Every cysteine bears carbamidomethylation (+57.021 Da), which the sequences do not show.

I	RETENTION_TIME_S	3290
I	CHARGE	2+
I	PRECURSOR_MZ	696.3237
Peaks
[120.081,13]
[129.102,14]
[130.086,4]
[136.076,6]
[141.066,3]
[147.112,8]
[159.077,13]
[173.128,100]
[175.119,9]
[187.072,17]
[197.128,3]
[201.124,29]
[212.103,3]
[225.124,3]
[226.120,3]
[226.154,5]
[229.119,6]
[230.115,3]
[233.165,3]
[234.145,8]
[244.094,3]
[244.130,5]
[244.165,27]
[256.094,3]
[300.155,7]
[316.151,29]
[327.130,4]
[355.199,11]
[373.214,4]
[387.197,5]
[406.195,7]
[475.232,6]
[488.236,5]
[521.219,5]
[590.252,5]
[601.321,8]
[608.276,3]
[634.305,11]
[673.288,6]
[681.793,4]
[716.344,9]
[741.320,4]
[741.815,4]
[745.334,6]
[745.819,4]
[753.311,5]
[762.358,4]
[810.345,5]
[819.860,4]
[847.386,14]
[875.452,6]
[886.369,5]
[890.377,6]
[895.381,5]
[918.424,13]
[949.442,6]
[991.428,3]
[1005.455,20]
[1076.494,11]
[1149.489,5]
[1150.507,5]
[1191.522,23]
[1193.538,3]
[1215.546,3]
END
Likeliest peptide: SLDASAMDLDEPK, 99%
Molecular formula: C57H94N14O24S | Monoisotopic mass: 1390.6286 Da | Matched intensity: 65% | Backbone bonds with an ion: 10 of 12 | Protein match: Nucleolar protein 56 (nop56, A0ABP0DRV9) | Observed mass: 1390.633 Da | Residues the ladder does not order: S1-L2, D10-E11
Ions assigned: a2 173.13, b2 201.12, b3 316.15, y2 244.17, y11 1191.52, y9 1005.46, int(DA) 187.07, y7 847.39, y1-H2O 129.10, int(AS) 159.08, y8 918.42, y10 1076.49, y3-H2O 355.20, y6 716.34, y5 601.32, y1 147.11, int(LDA) 300.16, int(LD) 229.12, y4 488.24, y2-H2O 226.15, y1-NH3 130.09, int(ASA) 230.12, int(ASA-H2O) 212.10, int(AS-H2O) 141.07

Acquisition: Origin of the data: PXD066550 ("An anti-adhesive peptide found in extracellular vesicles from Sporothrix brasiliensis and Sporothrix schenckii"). The biological source of the sample is Sporothrix sp. Protease: trypsin. The measurements used Orbitrap Exploris 480 as the mass spectrometer and HCD for fragmentation.